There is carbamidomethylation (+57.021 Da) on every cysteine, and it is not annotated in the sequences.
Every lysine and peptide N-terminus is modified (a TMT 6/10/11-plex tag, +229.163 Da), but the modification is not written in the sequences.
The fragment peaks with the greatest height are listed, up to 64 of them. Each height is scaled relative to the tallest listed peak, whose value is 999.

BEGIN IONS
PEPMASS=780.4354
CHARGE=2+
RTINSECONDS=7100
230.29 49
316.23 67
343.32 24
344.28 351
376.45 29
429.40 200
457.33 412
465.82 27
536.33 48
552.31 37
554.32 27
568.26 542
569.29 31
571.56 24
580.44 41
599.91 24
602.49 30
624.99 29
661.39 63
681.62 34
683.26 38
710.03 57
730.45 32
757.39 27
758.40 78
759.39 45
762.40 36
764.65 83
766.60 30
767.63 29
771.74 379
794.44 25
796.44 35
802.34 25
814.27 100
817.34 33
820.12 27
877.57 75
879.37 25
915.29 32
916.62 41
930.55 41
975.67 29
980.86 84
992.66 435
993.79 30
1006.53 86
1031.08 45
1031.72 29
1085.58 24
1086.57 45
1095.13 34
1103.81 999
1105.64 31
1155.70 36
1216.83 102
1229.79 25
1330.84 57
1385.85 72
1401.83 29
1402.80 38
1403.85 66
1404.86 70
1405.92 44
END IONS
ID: NLPPLLDYTER
Confidence: confident, 99%
Mods: only the fixed ones | Formula: C68[13C]4H115N16[15N]O21 | Backbone bonds with an ion: 8 of 10 | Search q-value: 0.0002 | Protein's organism: Paratrimastix pyriformis | Residues whose order the peaks leave open: P4-L5, T9-E10
Ions assigned:
568.26  y4
683.26  y5
796.44  y6
1006.53  y8
1103.81  y9
552.31  y9++
1216.83  y10
344.28  b1
457.33  b2
554.32  b3
764.65  b5
877.57  b6
992.66  b7
1155.70  b8
1385.85  b10
1085.58  y9-H2O
1086.57  y9-NH3
536.33  b3-H2O
975.67  b7-NH3
316.23  a1
429.40  a2
771.74  p-H2O++
569.29  y4 M+1
993.79  b7 M+1

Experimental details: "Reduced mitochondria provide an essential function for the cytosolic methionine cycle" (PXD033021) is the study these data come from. The sample was obtained from Paratrimastix pyriformis. Sample conditions: material: cells; tmt channels: differential centrifugation subcellular fractions (LOPIT). Protein digestion was performed with trypsin. Fragmentation was carried out by CID, with Orbitrap Fusion as the instrument. MS2 resolution: low (0.5 m/z tolerance).